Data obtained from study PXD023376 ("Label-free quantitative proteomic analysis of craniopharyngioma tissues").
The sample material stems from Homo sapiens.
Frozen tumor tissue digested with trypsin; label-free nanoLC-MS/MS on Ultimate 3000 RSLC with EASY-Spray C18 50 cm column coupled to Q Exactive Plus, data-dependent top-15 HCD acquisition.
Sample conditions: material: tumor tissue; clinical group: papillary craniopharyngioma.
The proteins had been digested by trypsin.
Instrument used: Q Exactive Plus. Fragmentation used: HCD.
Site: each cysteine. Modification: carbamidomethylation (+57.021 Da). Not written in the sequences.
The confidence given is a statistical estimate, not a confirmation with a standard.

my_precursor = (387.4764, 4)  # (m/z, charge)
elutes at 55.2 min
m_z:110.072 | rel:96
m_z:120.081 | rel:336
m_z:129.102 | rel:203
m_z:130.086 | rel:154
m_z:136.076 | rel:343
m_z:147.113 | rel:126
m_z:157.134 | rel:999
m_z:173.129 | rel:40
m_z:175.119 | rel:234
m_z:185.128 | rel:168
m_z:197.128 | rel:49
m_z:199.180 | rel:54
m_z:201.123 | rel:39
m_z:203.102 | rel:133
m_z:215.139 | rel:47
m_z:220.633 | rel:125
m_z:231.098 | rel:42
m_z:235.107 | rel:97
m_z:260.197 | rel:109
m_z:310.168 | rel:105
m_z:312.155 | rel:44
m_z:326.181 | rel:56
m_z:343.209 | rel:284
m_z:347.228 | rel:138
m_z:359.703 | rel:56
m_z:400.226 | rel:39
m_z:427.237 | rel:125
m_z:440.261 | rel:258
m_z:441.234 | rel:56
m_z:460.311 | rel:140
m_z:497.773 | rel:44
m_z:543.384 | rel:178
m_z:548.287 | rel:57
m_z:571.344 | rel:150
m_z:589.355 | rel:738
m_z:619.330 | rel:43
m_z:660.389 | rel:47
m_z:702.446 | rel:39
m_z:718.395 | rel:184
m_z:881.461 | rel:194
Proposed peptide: LHRPDVYLLPPAR 99%
Calculated mass: 1545.8780 Da
Bonds covered: 7 of 12
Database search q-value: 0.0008
Cleavage: one end was not made by the enzyme
Fragment ions: immonium H (110.07); immonium Y (136.08); y1 (175.12); y4^2 (220.63); b5^2 (310.17); int(PDV) (312.16); y3-NH3 (326.18); y3 (343.21); b6^2 (359.70); y4 (440.26); b7^2 (441.23); b8^2 (497.77); b5 (619.33); b6 (718.40); b7 (881.46)